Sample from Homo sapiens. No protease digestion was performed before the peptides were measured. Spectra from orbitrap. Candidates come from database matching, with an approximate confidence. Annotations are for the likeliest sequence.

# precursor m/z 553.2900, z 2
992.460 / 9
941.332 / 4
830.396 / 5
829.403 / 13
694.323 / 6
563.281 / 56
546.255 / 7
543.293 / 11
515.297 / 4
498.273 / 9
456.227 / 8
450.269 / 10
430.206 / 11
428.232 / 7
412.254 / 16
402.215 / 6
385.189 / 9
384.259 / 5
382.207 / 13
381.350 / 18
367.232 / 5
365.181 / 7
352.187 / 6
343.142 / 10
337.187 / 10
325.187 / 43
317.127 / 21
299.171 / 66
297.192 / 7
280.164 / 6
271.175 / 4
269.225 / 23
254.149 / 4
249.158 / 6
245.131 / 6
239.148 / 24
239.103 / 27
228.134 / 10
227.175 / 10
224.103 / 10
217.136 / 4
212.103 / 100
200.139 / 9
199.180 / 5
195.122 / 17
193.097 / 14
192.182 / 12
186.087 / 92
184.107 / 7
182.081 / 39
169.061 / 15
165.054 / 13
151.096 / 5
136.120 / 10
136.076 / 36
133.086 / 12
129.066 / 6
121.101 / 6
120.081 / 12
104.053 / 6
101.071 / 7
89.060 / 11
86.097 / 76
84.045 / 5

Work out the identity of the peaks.
  182.081 y1
  239.103 y2
  352.187 y3
  563.281 y5
  694.323 y6
  186.087 b2
  299.171 b3
  412.254 b4
  543.293 b5
  546.255 y5-NH3
  169.061 b2-NH3
  271.175 a3
  384.259 a4
  515.297 a5
  184.107 internal-PN-CO
  199.180 internal-IL-CO
  200.139 internal-NI-CO
  212.103 internal-PN
  217.136 internal-LM-CO
  227.175 internal-IL
  228.134 internal-NI
  245.131 internal-LM
  325.187 internal-PNI
  343.142 internal-MPN
  382.207 internal-PNIG
  456.227 internal-LMPN
  84.045 imm(Q-NH3)
  86.097 imm(L/I)
  101.071 imm(Q)
  104.053 imm(M)
  136.076 imm(Y)

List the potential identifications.
GQILMPNIGY
Probability: 0.99

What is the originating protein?
Large ribosomal subunit protein eL32 (RPL32, P62910), residues 51 to 60.

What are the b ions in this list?
b2, b3, b4 and b5.

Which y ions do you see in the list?
y1, y2, y3, y5 and y6.

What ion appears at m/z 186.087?
The signal at m/z 186.087 is annotated b2: the first 2 residues (GQ), charge 1+.